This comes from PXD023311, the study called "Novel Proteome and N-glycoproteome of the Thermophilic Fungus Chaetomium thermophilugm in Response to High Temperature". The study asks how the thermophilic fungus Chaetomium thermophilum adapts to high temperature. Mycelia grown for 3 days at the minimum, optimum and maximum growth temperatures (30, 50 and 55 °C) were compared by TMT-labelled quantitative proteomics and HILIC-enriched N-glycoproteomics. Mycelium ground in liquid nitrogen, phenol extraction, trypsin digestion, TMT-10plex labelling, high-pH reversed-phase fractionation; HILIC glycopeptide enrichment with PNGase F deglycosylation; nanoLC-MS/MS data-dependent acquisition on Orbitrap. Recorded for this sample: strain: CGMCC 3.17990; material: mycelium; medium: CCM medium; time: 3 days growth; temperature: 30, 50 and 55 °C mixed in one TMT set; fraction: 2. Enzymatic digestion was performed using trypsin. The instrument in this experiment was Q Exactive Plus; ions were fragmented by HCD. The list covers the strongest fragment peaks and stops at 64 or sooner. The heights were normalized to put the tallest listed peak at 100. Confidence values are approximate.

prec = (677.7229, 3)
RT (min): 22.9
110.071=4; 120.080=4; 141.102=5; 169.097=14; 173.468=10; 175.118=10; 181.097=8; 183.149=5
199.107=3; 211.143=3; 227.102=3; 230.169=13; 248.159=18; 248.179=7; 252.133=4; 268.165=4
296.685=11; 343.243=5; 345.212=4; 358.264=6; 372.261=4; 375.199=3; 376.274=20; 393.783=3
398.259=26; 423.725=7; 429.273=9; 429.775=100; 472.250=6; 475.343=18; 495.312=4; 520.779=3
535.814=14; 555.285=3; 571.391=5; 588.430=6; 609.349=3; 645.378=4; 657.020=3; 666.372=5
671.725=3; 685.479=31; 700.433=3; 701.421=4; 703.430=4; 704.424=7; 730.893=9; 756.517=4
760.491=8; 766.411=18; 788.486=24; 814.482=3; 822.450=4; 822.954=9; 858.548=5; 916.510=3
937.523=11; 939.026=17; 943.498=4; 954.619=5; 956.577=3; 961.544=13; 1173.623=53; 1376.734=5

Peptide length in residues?
A total of 14 residues.

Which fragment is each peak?
175.118 y1 +R | 571.391 y5 | 700.433 y6 +E | 814.482 y7 +N | 961.544 y8 +F | 1173.623 y10 +PD | 372.261 b3 2+ +[TMT6plex]-K[TMT6plex]GV | 858.548 b4 +D | 429.775 b4 2+ | 535.814 b6 2+ +PD | 609.349 b7 2+ +F | 666.372 b8 2+ +N | 730.893 b9 2+ +E | 766.411 b10 2+ +A | 822.954 b11 2+ +L | 671.725 precursor-H2O 3+ | 120.080 imm F | 230.169 whole tag

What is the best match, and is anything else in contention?
  [TMT6plex]-K[TMT6plex]GVDPDFNEALIVR, 0.99

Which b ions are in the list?
b3, b4, b6, b7, b8, b9, b10 and b11.

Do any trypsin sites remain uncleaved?
Number missed: 1, directly after K1.

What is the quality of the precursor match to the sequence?
Calculation gives m/z 677.7261, hence an error of -4.8 ppm.

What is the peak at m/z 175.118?
The ion y1 accounts for m/z 175.118: the last residue (R), charge 1+.